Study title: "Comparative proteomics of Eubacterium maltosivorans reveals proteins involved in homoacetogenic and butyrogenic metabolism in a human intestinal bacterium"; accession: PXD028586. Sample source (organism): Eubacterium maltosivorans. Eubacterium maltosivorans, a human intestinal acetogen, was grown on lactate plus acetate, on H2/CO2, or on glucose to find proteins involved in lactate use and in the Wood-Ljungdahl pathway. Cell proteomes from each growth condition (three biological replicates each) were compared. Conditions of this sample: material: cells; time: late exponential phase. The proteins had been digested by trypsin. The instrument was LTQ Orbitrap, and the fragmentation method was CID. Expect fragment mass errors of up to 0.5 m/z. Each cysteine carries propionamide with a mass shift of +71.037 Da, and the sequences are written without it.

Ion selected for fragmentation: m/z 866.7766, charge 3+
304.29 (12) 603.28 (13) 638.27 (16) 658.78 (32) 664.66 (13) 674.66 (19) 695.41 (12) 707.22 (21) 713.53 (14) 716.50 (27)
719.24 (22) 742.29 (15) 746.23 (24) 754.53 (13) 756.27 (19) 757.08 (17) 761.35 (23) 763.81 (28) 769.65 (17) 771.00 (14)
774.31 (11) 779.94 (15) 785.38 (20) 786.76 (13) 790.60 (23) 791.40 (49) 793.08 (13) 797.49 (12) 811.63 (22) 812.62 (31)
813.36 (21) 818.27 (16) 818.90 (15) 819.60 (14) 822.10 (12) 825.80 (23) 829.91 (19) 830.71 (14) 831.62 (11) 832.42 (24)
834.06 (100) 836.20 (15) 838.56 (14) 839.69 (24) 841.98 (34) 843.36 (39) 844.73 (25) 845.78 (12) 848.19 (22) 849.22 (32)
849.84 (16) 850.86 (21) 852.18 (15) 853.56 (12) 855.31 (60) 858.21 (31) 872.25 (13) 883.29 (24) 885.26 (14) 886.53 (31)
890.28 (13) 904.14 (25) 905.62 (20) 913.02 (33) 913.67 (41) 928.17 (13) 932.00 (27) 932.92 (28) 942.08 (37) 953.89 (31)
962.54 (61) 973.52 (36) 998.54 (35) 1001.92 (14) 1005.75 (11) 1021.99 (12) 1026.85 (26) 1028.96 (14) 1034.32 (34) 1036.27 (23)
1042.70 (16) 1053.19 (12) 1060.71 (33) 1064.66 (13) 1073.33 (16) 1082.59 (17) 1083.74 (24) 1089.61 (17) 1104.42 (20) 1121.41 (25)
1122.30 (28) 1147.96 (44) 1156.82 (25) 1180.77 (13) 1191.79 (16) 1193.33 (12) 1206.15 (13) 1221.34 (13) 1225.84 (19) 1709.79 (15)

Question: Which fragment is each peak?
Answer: 304.29 -> y2, 603.28 -> y5, 716.50 -> y6, 774.31 -> b8, 785.38 -> y15^2+, 797.49 -> y7-H2O, 813.36 -> b17^2+, 834.06 -> y16^2+ or y25^3+, 841.98 -> b18^2+, 913.02 -> y18^2+, 942.08 -> b20^2+, 962.54 -> y19^2+, 973.52 -> y9, 998.54 -> b21^2+, 1034.32 -> b22^2+, 1036.27 -> y20^2+, 1042.70 -> y10-H2O, 1060.71 -> y10, 1064.66 -> y21^2+, 1083.74 -> b23^2+, 1147.96 -> b24^2+

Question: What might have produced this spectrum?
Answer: VGEANGFVSAPVHSSVSGTVIAVEER, 99%

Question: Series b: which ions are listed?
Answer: b8, b17, b18, b20, b21, b22, b23 and b24.